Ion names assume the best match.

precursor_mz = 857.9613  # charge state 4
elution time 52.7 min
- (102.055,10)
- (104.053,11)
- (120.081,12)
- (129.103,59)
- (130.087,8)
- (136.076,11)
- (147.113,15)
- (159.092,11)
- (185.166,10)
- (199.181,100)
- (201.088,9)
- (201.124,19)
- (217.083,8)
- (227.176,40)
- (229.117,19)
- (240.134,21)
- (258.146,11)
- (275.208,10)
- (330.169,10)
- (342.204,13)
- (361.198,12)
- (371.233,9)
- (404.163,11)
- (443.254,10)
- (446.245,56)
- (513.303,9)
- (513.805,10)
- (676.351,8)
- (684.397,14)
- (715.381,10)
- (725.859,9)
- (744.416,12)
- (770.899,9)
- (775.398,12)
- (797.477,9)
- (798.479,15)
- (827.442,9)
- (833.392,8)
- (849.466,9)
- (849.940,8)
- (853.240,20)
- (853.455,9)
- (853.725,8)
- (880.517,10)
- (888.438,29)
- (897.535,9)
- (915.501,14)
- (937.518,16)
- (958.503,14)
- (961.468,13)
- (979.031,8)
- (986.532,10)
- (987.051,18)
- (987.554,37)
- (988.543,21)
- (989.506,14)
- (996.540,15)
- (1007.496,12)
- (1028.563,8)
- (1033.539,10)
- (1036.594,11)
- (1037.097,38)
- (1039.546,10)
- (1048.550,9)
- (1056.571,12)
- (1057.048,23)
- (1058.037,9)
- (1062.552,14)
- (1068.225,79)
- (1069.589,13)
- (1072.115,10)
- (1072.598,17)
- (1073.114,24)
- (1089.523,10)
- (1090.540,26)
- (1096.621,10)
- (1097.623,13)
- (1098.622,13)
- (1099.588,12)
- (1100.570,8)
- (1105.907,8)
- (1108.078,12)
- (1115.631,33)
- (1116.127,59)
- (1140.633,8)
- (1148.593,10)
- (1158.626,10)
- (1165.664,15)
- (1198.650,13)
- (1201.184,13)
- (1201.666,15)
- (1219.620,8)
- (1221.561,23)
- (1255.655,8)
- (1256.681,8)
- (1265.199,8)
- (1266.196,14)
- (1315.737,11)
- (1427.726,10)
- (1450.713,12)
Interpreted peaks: y1 at 147.113, y4 at 446.245, y6 at 676.351, y8 at 888.438, y10 at 1090.540, y11 at 1221.561, y13 at 1450.713, y13^2 at 725.859, y14^2 at 775.398, y25^3 at 915.501, y26^3 at 958.503, y29^3 at 1068.225, y30^3 at 1105.907, b2 at 227.176, b4 at 443.254, b10 at 1140.633, b15^2 at 827.442, y1-H2O at 129.103, y1-NH3 at 130.087, y6-NH3^2 at 330.169, a2 at 199.181, prec-H2O^4 at 853.455, internal ILD at 342.204, immonium E at 102.055, immonium M at 104.053
Peptide matches:
  IISEIEEIGRILDGDILVTKMTTPDMVPAMK	very strong
Formula: C150H258N36O48S3
Theoretical neutral mass: 3427.8016 Da
Error: +4.2 ppm
Share of listed intensity explained: 37%
Bonds covered: 15 of 30
Protein: Phosphoenolpyruvate synthase (ppsA, Q6LY97)
Measured neutral mass: 3427.816 Da

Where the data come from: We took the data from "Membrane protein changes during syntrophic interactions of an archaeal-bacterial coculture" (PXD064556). The study covers Nitratidesulfovibrio vulgaris str. Hildenborough and Methanococcus maripaludis S2. Sample conditions: treatment: monoculture; material: whole cells; medium: CCMA medium, anaerobic, 37 °C; time: stationary phase. Peptides were generated by digestion with trypsin. The instrument in this experiment was Orbitrap Exploris 480; ions were fragmented by HCD.